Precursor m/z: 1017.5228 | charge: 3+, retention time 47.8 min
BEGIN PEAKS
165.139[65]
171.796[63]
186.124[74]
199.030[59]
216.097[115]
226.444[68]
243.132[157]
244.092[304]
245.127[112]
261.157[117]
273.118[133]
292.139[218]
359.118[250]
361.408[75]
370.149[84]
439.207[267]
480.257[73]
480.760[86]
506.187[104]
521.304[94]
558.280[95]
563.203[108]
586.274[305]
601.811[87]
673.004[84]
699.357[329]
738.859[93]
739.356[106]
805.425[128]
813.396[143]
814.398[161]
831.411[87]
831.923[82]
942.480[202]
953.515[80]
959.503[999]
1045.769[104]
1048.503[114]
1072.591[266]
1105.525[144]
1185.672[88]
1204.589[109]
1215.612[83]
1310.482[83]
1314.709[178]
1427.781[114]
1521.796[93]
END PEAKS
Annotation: 261.16 = y2 +NK, 521.30 = y4 +FL, 805.43 = y6 +HF, 959.50 = y8 +PG, 480.26 = y8^2+, 1072.59 = y9 +I, 1185.67 = y10 +I, 1314.71 = y11 +E, 1427.78 = y12 +I, 244.09 = b2 +NE, 359.12 = b3 +D, 506.19 = b4 +F, 563.20 = b5 +G, 1048.50 = b9, 1105.53 = b10 +G, 1204.59 = b11 +V, 738.86 = b14^2+ +ANS, 942.48 = y8-NH3, 216.10 = a2, 186.12 = internal GK, 243.13 = internal IE, 245.13 = internal PF, 273.12 = internal ANS, 292.14 = internal PGH, 439.21 = internal PGHF, 586.27 = internal PGHFF, 699.36 = internal PGHFFL, 480.76 = y8^2+ isotope, 739.36 = b14^2+ isotope
Top candidate: NEDFGKPFIGVANSFIEIIPGHFFLNK
Confidence: almost certain, 99%
Monoisotopic mass: 3049.5702 Da
Precursor mass error: -7.7 ppm
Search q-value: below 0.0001
Observed mass: 3049.547 Da

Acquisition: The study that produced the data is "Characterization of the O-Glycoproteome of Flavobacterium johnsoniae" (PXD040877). Species sampled: Flavobacterium johnsoniae UW101. Experimental condition: strain: UW101; material: soluble fraction; extract: SDS-PAGE gel bands, trypsin digest. Digestion was done with trypsin. Spectra were acquired on Orbitrap Fusion Lumos.